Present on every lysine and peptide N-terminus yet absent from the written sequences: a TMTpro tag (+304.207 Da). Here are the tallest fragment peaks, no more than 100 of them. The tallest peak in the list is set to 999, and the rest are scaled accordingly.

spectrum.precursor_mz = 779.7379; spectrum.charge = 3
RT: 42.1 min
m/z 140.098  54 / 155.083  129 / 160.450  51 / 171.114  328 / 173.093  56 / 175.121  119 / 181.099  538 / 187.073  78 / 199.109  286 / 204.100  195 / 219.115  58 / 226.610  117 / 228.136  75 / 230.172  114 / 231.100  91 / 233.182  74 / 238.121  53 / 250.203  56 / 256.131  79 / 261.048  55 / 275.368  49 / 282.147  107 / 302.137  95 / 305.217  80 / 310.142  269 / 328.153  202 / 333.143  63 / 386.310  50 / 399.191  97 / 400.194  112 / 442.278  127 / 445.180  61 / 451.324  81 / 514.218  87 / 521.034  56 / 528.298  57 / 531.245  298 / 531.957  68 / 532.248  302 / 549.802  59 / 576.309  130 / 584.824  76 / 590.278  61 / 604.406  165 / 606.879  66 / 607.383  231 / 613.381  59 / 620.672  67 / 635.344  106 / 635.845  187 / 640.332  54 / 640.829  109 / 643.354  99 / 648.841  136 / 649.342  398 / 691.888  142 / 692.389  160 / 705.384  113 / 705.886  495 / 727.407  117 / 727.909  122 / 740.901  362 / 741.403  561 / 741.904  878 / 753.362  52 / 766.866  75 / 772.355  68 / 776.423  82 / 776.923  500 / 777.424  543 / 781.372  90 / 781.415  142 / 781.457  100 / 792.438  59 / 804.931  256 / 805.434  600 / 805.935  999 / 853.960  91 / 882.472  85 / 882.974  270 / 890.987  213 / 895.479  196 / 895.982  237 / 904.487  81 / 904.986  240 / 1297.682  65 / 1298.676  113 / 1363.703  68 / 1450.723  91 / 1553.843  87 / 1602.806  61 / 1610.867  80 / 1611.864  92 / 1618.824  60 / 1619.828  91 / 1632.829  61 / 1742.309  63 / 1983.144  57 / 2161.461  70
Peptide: HSNPRAEAELAAGPTPTEAN [very likely, 90%]
Modifications: only the fixed ones; Calculated mass: 2336.1681 Da; Mass error: +10.1 ppm; Matched intensity: 22%; Organism: Mus musculus; Observed mass: 2336.192 Da; Stretches of unproven order: S2-N3, P4-E9, P14-T15, P16-T17, A19-N20
Assigned peaks: 741.904 is b11^2 13C2; 741.403 is b11^2 13C; 740.901 is b11^2; 531.245 is y5; 804.931 is b13^2; 204.100 is y2; 648.841 is b9^2; 442.278 is b1; 705.384 is b10^2; 643.354 is b3; 514.218 is y5-17; 776.423 is b12^2; 305.217 is tag ion; 187.073 is y2-17; 333.143 is y3; 640.332 is b9-17^2

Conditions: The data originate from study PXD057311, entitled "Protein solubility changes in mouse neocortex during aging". Source organism: Mus musculus. Enzyme: trypsin. Spectra were acquired by HCD fragmentation; the instrument was Orbitrap Exploris 480.